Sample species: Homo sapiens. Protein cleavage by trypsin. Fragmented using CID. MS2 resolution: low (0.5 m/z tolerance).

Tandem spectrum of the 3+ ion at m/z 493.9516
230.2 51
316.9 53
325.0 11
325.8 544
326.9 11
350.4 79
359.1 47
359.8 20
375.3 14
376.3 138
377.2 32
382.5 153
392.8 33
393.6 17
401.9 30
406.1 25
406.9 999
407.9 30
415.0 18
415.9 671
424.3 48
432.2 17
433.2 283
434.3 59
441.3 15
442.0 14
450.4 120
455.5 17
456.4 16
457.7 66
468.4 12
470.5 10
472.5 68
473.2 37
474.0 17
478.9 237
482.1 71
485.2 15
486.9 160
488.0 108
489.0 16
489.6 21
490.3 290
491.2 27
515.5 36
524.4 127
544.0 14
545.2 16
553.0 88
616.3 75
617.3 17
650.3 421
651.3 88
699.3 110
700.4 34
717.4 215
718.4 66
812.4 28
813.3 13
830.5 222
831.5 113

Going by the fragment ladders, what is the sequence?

Precursor at m/z 493.9516 and 3+, hence neutral mass 1478.833 Da.

y series (read from the C-terminus; start 19.018, water plus a proton):
y1 376.3: +357.3 = K(+229.16)
y2 433.2: +56.9 = G
y3 490.3: +57.1 = G
y4 650.3: +160.0 = C(+57.02)
Beyond the last y ion, up to the whole peptide (MH+): 829.5 = residues left unassigned

b fragments, read from the N-terminus, starting with one proton (1.007):
b(n) 616.3: +615.3 = residues left unassigned
b(n) 717.4: +101.1 = T
b(n) 830.5: +113.1 = L/I

From these steps alone: (615.3 Da)TLC[Carbamidomethyl]GGK[TMT6plex]. Read L as L or I.

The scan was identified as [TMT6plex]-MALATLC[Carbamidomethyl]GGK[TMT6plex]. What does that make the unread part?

- [TMT6plex]-MALA: calculated 615.362, observed 615.3
Whole peptide: calculated 1478.835 Da, measured 1478.833.

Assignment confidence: 99%
Labelled peaks: y1 at 376.3, y2 at 433.2, y3 at 490.3, y4 at 650.3, y4 2+ at 325.8, y5 2+ at 382.5, b4 at 616.3, b5 at 717.4, b6 at 830.5, b6 2+ at 415.9, b8 2+ at 524.4, b9 2+ at 553.0, y3-NH3 at 473.2, b5-H2O at 699.3, b6-H2O 2+ at 406.9, b7-H2O 2+ at 486.9, y1 13C at 377.2, y2 13C at 434.3, y3 13C at 491.2, b4 13C at 617.3, y4 13C at 651.3, b5-H2O 13C at 700.4, b5 13C at 718.4, b6 13C at 831.5